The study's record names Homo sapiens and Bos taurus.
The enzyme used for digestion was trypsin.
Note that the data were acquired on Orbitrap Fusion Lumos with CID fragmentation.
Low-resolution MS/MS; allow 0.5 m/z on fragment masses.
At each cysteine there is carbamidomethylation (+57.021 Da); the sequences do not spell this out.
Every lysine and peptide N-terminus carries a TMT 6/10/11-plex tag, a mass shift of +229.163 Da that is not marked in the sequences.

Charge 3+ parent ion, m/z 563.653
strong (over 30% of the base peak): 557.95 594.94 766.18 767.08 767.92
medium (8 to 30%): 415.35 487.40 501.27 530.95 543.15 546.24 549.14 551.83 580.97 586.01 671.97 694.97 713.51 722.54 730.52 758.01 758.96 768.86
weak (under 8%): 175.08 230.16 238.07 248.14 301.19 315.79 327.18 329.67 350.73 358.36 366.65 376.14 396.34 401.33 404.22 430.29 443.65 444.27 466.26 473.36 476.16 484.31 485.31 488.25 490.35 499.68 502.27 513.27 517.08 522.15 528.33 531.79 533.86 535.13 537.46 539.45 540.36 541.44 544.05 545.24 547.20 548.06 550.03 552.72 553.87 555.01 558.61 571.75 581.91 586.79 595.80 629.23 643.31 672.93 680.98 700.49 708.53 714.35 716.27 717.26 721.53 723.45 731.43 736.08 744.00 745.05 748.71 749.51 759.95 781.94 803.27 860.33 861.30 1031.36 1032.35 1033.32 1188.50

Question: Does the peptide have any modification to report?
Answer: No, none to report.

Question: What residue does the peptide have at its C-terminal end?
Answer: Arginine, R.

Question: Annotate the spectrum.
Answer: 175.08 -> y1; 501.27 -> y5; 629.23 -> y6; 716.27 -> y7; 803.27 -> y8; 860.33 -> y9; 1031.36 -> y11; 694.97 -> y12^2; 301.19 -> b1; 415.35 -> b4^2; 487.40 -> b6^2; 530.95 -> b7^2; 594.94 -> b8^2; 671.97 -> b10^2; 722.54 -> b11^2; 758.01 -> b12^2; 586.01 -> b8-H2O^2; 713.51 -> b11-H2O^2; 557.95 -> parent-H2O^3; 502.27 -> y5 iso1; 717.26 -> y7 iso1; 861.30 -> y9 iso1

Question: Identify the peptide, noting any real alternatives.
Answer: AKGNGSSQPGTAR [secure, 99%]

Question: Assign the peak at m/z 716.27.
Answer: m/z 716.27 = y7; the last 7 residues (SQPGTAR), charge 1+.

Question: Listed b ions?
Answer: b1, b4, b6, b7, b8, b10, b11 and b12.